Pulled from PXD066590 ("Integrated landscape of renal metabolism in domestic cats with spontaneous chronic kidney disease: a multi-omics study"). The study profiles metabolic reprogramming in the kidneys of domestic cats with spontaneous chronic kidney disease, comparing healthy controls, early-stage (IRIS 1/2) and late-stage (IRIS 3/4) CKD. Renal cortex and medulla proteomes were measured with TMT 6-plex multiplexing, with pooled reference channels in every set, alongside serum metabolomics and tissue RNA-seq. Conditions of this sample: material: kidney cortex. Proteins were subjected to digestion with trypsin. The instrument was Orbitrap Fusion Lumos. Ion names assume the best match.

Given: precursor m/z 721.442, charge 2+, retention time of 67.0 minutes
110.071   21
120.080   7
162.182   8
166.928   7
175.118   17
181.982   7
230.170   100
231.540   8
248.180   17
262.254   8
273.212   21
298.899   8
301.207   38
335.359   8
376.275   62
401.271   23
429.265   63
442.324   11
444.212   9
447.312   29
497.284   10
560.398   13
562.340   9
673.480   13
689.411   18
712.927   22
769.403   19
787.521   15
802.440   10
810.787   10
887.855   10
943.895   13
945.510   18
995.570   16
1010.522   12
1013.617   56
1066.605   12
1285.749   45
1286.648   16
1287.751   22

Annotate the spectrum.
y1 = 376.275, y2 = 447.312, y3 = 560.398, y4 = 673.480, y5 = 787.521, y7 = 1013.617, b1 = 301.207, b2 = 429.265, b5 = 769.403, b7 = 995.570, b8 = 1066.605, y8-H2O^2+ = 562.340, a1 = 273.212, a2 = 401.271, parent-NH3^2+ = 712.927, cleaved tag = 230.170

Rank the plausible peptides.
(+229.16)-AQPENILAK(+229.16), 0.99